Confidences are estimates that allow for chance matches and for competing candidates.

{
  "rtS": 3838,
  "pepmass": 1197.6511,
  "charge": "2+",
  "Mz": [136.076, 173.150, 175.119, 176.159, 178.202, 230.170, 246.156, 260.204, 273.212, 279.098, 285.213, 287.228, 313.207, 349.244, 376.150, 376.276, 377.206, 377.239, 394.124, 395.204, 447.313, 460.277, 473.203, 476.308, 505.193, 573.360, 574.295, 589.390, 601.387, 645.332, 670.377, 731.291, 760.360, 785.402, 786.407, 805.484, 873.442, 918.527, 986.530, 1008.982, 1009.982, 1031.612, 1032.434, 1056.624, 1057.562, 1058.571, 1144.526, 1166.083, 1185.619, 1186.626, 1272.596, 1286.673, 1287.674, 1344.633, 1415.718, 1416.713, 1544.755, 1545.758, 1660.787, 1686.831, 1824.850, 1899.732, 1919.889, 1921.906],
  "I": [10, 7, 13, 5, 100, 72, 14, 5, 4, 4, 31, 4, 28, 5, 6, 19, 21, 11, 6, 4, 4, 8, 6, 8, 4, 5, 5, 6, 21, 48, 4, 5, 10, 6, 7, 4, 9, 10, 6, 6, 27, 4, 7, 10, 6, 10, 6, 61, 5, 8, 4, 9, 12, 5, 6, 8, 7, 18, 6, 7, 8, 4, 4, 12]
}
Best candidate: [TMT6plex]-FVLSGANIM[Oxidation]C[Carbamidomethyl]PGLTSPGAK[TMT6plex]
Posterior probability: 90%
Modifications: a TMT 6/10/11-plex tag on the N-terminus, oxidation on M9, carbamidomethylation on C10 and a TMT 6/10/11-plex tag on K19
Bond coverage: 9 of 18
Neutral mass: 2393.288 Da
Residues whose order the peaks leave open: S4-N7, M9-C10, P11-S15, P16-G17
Peak identities: cleaved tag = 230.17; a1 = 349.24; y1 = 376.28; b1 = 377.24; y2 = 447.31; b2 = 476.31; b3 = 589.39; y4 = 601.39; b7 = 918.53; b8 = 1031.61; y9 = 1056.62
Likely co-fragmented peptide: [TMT6plex]-M[Oxidation]PPYDEETQAIIDAAQEAR/2 at m/z 1197.08, with y1 = 175.12; y2 = 246.16; y5 = 574.30; y6 = 645.33; y7 = 760.36; y8 = 873.44; y9 = 986.53; y10 = 1057.56; y11 = 1185.62; y12 = 1286.67; y13 = 1415.72; y14 = 1544.76; y17 = 1919.89

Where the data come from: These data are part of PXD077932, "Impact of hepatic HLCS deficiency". In terms of species, the sample is from Mus musculus. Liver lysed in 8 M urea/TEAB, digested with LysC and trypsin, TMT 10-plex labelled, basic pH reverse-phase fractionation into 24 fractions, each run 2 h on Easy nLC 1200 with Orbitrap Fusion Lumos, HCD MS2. Recorded for this sample: run type: fraction series; material: liver; genotype: Hlcs floxed; time: 24 h fasted; tmt mix: eGFP-injected control and iCre-injected Hlcs liver knockout; fraction: 12. Proteins were cut into peptides with trypsin. Spectra were recorded on Orbitrap Fusion Lumos using HCD fragmentation.